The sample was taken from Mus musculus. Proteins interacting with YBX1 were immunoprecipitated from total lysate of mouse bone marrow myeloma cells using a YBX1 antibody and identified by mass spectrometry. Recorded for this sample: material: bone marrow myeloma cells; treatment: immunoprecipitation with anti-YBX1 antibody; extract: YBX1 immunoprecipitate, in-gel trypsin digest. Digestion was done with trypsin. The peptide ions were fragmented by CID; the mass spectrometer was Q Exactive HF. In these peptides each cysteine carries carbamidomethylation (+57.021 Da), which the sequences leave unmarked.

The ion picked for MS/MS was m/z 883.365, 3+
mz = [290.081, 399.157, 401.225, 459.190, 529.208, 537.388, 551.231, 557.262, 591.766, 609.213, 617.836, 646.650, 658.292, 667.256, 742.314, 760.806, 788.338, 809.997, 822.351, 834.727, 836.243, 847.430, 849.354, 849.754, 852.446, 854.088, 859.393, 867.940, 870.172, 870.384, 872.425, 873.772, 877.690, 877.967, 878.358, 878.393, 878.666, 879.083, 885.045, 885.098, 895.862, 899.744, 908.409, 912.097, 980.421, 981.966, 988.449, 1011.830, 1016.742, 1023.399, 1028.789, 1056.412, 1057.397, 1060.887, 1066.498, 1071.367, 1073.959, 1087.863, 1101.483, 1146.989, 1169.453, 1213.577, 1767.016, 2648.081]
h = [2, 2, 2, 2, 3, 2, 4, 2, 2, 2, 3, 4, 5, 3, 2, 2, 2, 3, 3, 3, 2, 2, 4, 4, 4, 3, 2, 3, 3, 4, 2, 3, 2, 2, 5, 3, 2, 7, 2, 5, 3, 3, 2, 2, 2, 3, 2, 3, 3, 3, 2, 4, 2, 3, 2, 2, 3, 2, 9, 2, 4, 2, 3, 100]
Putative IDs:
- GYHANEEGSECVDVNECETGVHR (confidence 0.60)
- anything else (confidence 0.40)
Peak annotations: b10-NH3 2+ = 529.208 | y9 2+ = 551.231 | y10-H2O 2+ = 591.766 | b11-NH3 2+ = 609.213 | y11 2+ = 658.292 | b12 2+ = 667.256 | precursor-NH3 3+ = 877.690 | b16 2+ = 895.862 | b10-H2O = 1056.412 | b10-NH3 = 1057.397 | y9 = 1101.483 | precursor = 2648.081